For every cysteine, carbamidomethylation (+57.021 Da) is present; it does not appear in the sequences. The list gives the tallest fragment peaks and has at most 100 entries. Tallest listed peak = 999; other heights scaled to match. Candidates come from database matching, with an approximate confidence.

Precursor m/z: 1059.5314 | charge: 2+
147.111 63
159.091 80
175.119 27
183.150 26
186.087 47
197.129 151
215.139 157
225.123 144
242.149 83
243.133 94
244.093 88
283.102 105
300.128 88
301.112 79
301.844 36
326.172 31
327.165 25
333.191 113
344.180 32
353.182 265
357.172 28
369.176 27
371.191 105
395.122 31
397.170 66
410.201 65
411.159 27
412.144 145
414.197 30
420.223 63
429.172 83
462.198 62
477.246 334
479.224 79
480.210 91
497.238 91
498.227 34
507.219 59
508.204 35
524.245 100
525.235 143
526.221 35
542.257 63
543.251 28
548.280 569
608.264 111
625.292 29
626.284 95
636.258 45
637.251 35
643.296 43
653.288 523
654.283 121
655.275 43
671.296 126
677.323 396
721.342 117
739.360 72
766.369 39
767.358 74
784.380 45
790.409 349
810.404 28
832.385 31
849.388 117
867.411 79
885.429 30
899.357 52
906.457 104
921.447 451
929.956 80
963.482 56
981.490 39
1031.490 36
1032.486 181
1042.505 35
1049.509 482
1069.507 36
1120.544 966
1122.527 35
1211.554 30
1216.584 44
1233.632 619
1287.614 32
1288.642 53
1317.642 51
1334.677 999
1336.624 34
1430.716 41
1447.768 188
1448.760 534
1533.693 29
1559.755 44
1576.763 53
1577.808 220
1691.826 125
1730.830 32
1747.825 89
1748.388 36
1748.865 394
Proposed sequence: ELQGNELTLAQMLEAGSWK 99%
PTMs: none
Chemical formula: C92H148N24O31S
Error: +0.9 ppm
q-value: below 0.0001
Organism: Sordaria macrospora
Stretches of unproven order: E1-L2, G4-N5
Peak assignments: 147.111 y1; 333.191 y2; 420.223 y3; 477.246 y4; 548.280 y5; 677.323 y6; 790.409 y7; 921.447 y8; 1049.509 y9; 1120.544 y10; 1233.632 y11; 1334.677 y12; 1447.768 y13; 243.133 b2; 371.191 b3; 542.257 b5; 671.296 b6; 784.380 b7; 885.429 b8; 1031.490 y9-H2O; 1032.486 y9-NH3; 1317.642 y12-NH3; 1430.716 y13-NH3; 1559.755 y14-NH3; 1730.830 y16-NH3; 929.956 y17-NH3²⁺; 225.123 b2-H2O; 353.182 b3-H2O; 410.201 b4-H2O; 524.245 b5-H2O; 525.235 b5-NH3; 653.288 b6-H2O; 766.369 b7-H2O; 767.358 b7-NH3; 867.411 b8-H2O; 981.490 b9-NH3; 215.139 a2; 186.087 int(QG); 242.149 int(LQ); 244.093 int(NE); 283.102 int(GNE-H2O); 300.128 int(QGN); 301.112 int(GNE); 326.172 int(ELT-H2O); 344.180 int(ELT); 414.197 int(GNEL); 429.172 int(QGNE); 159.091 W immonium

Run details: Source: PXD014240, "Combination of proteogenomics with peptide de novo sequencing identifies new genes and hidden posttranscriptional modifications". Origin (species): Sordaria macrospora. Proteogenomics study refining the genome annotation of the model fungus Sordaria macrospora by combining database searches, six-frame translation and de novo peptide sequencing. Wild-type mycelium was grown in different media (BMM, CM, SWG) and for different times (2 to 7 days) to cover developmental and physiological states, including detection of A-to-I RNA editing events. The sample: strain: R19027 (wild type); genotype: wild type; genome: PRJNA391581; material: mycelium; time: 7 days; medium: BMM liquid medium; method: trypsin digestion, pH 8. The sample was digested using trypsin.